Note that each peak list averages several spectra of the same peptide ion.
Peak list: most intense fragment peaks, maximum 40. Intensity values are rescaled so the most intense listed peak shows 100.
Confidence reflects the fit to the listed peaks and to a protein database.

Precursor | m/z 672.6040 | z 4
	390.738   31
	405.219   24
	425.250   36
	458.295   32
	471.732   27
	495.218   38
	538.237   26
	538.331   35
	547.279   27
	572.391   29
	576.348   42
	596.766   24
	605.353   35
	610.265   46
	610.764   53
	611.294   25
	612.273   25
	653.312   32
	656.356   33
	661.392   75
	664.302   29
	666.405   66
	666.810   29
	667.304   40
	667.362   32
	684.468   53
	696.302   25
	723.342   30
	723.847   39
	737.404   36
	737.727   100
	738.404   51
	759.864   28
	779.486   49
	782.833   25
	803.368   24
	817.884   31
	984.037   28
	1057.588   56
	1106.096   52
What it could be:
* TGGDFPFLSRPDEVNLYLQLHLR - probable, 90%
Modifications: none
Formula: C123H187N33O35
Share of listed intensity explained: 16%
Residues whose order the peaks leave open: T1-F5, P6-V14, N15-Y17, H21-R23
Peak assignments:
	390.738   31 ?
	405.219   24 ?
	425.250   36 y3
	458.295   32 ?
	471.732   27 ?
	495.218   38 ?
	538.237   26 ?
	538.331   35 y4
	547.279   27 ?
	572.391   29 ?
	576.348   42 ?
	596.766   24 ?
	605.353   35 ?
	610.265   46 ?
	610.764   53 ?
	611.294   25 ?
	612.273   25 ?
	653.312   32 ?
	656.356   33 ?
	661.392   75 ?
	664.302   29 ?
	666.405   66 y5
	666.810   29 ?
	667.304   40 ?
	667.362   32 ?
	684.468   53 ?
	696.302   25 ?
	723.342   30 ?
	723.847   39 ?
	737.404   36 y18+++
	737.727   100 ?
	738.404   51 ?
	759.864   28 b14++
	779.486   49 y6
	782.833   25 ?
	803.368   24 ?
	817.884   31 ?
	984.037   28 ?
	1057.588   56 ?
	1106.096   52 ?

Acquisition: Taxonomy: Zea mays. The fragments were produced by CID.